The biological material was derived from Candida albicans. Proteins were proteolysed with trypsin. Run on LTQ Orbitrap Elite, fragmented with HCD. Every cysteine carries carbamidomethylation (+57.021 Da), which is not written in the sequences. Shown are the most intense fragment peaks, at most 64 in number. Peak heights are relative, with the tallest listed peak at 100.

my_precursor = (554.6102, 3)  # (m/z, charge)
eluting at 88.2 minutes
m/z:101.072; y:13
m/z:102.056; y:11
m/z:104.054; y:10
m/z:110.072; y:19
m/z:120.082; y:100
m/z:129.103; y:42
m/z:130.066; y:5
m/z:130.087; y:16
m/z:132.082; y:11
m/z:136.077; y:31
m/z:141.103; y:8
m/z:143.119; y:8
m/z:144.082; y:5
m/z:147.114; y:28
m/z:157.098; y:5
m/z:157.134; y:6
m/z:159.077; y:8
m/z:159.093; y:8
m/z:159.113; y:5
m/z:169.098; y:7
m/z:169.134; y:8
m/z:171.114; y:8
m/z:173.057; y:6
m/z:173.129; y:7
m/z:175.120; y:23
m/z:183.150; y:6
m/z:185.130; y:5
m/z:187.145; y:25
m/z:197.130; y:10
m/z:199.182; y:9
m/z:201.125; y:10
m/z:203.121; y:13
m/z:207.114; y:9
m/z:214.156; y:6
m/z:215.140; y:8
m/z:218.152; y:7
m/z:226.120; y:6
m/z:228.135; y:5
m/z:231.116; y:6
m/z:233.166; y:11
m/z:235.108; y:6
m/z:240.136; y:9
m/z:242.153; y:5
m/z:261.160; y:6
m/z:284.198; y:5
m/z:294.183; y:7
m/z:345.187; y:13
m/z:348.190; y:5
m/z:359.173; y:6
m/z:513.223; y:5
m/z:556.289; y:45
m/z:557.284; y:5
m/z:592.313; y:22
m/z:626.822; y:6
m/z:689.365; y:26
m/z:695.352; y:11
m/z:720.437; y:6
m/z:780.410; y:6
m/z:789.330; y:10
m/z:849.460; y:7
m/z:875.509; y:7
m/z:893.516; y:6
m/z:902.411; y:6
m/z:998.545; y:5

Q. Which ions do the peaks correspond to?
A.
* 147.114 = y1 +K
* 348.190 = y3 +NS
* 592.313 = y5 +PF
* 689.365 = y6 +P
* 345.187 = y6++
* 513.223 = b4
* 789.330 = b6 +FE
* 129.103 = y1-H2O
* 130.087 = y1-NH3
* 359.173 = int PFN
* 102.056 = immonium E
* 110.072 = immonium H
* 120.082 = immonium F

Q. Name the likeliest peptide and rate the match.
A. FNNHFELAPPFNSK
Confidence: 99%